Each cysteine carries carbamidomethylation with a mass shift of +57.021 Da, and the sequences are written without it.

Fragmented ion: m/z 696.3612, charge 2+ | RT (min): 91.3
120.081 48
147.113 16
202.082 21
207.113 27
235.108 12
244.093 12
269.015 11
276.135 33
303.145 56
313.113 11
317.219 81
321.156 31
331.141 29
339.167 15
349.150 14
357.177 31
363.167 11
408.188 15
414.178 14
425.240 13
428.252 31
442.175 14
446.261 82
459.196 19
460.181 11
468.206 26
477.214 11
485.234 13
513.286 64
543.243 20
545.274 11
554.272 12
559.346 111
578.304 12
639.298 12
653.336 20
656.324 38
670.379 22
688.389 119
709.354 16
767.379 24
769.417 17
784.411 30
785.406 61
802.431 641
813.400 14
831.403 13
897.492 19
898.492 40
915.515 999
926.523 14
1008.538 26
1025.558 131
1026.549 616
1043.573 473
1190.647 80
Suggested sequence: GGSFQLNELQ[Deamidated]GLK 0.99
Theoretical neutral mass: 1390.7092 Da; Precursor mass error: -1.0 ppm; Intensity explained: 90%; Backbone bonds with an ion: 9 of 12; Species: Homo sapiens; Order taken from the database: G1-S3, G11-L12
Assignments:
120.081 48 F immonium
147.113 16 y1
202.082 21 b3
207.113 27 SF-CO internal
235.108 12 SF internal
244.093 12 NE internal
269.015 11 unassigned
276.135 33 FQ internal
303.145 56 unassigned
313.113 11 unassigned
317.219 81 y3
321.156 31 a4
331.141 29 b4-H2O
339.167 15 LNE-H2O internal
349.150 14 b4
357.177 31 LNE internal
363.167 11 SFQ internal
408.188 15 unassigned
414.178 14 unassigned
425.240 13 unassigned
428.252 31 y4-H2O
442.175 14 unassigned
446.261 82 y4
459.196 19 b5-H2O
460.181 11 b5-NH3
468.206 26 unassigned
477.214 11 b5
485.234 13 QLNE internal
513.286 64 y9-H2O++
543.243 20 unassigned
545.274 11 unassigned
554.272 12 unassigned
559.346 111 y5
578.304 12 unassigned
639.298 12 unassigned
653.336 20 unassigned
656.324 38 unassigned
670.379 22 y6-H2O
688.389 119 y6
709.354 16 unassigned
767.379 24 unassigned
769.417 17 unassigned
784.411 30 unassigned
785.406 61 y7-NH3
802.431 641 y7
813.400 14 unassigned
831.403 13 unassigned
897.492 19 unassigned
898.492 40 y8-NH3
915.515 999 y8
926.523 14 unassigned
1008.538 26 unassigned
1025.558 131 y9-H2O
1026.549 616 y9-NH3
1043.573 473 y9
1190.647 80 y10

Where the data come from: In terms of species, the sample is from Homo sapiens. Recorded for this sample: material: synovial tissue biopsy; clinical group: rheumatoid arthritis, lymphoid pathotype; treatment: none (treatment-naive); extract: total proteome. The peptides come from proteins digested with trypsin. The instrument in this experiment was Q Exactive.